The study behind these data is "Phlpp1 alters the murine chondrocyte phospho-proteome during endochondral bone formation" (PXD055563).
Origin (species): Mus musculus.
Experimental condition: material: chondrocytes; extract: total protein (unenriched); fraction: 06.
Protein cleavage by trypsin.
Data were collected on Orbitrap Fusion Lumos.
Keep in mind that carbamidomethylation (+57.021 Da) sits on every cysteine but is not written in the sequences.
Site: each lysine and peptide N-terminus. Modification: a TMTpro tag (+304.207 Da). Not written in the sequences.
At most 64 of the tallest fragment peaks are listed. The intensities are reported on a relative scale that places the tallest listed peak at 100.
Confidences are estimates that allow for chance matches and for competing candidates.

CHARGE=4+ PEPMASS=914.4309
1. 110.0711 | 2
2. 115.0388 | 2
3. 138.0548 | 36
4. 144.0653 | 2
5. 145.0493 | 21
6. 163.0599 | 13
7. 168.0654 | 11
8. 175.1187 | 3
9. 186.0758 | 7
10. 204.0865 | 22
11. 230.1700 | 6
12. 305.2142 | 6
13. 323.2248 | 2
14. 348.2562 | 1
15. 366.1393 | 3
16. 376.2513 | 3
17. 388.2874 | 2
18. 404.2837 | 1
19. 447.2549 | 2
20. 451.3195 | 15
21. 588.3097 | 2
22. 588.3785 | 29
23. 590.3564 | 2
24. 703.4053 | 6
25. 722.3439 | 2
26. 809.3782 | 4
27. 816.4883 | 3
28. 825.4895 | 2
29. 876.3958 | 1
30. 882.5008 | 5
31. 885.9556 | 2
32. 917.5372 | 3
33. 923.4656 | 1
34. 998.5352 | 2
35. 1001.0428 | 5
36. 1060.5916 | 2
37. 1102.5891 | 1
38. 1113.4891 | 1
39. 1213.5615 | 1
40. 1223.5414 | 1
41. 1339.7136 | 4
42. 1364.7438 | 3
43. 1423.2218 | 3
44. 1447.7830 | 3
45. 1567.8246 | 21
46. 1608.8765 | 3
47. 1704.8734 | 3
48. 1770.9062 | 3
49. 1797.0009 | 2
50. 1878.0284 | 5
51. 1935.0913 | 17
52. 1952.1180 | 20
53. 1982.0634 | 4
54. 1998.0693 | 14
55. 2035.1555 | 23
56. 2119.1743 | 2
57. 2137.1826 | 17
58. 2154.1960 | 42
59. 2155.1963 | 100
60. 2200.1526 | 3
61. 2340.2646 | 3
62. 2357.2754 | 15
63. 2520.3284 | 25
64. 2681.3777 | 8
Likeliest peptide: REAFN[Glycan:HexNAc2Hex8]ITLDHK, probability 0.90
Monoisotopic mass: 3653.6950 Da
Mass error: -0.1 ppm
Share of listed intensity explained: 51%
From protein: Procollagen-lysine,2-oxoglutarate 5-dioxygenase 2 (Plod2, Q9R0B9)
Precursor neutral mass: 3653.694 Da
Residues whose order the peaks leave open: R1-E2, A3-I6
Fragment annotation:
- 110.0711: immonium H
- 138.0548: HexNAc fragment
- 144.0653: HexNAc fragment
- 168.0654: HexNAc-2H2O
- 186.0758: HexNAc-H2O
- 204.0865: HexNAc
- 305.2142: tag ion
- 366.1393: HexHexNAc
- 451.3195: y_1
- 588.3785: y_2
- 590.3564: b_2
- 703.4053: y_3
- 816.4883: y_4
- 917.5372: y_5
- 1364.7438: b_9
- 1952.1180: Y0
- 2155.1963: Y1
- 2520.3284: Y3